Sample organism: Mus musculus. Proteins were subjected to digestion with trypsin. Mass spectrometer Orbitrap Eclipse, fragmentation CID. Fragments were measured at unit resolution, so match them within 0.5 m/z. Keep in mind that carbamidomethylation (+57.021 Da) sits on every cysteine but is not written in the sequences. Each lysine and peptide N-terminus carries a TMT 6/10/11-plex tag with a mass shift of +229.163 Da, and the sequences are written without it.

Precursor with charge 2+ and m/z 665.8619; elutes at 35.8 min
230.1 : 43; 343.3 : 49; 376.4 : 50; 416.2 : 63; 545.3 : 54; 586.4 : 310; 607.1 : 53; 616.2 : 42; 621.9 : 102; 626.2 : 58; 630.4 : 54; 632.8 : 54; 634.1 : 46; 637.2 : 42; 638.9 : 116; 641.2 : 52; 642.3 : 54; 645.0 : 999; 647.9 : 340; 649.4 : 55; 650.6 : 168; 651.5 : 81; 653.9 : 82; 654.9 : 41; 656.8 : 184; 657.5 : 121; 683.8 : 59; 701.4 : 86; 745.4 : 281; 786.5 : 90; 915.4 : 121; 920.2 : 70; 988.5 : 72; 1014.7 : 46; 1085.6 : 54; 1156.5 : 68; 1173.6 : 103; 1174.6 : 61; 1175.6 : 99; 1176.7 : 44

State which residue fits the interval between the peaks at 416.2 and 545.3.
Peak-to-peak difference 129.1; matches glutamate (E), residue mass 129.0.

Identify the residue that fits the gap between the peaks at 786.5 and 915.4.
The gap amounts to 128.9; the matching residue is glutamate (E) at residue mass 129.0.

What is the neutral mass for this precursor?
Taking the proton mass 1.00728 off the m/z and then multiplying by 2 gives 1329.709 Da.

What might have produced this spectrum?
LQDAEEVAAR [0.99]

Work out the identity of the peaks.
343.3 → b1
416.2 → y4
545.3 → y5
586.4 → b3
656.8 → p-H2O(2+)
745.4 → y7
786.5 → b5
915.4 → b6
988.5 → y9
1014.7 → b7
1085.6 → b8
1156.5 → b9

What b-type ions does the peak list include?
b1, b3, b5, b6, b7, b8 and b9.

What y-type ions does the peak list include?
y4, y5, y7 and y9.

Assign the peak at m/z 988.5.
m/z 988.5, ion y9, the last 9 residues (QDAEEVAAR), charge 1+.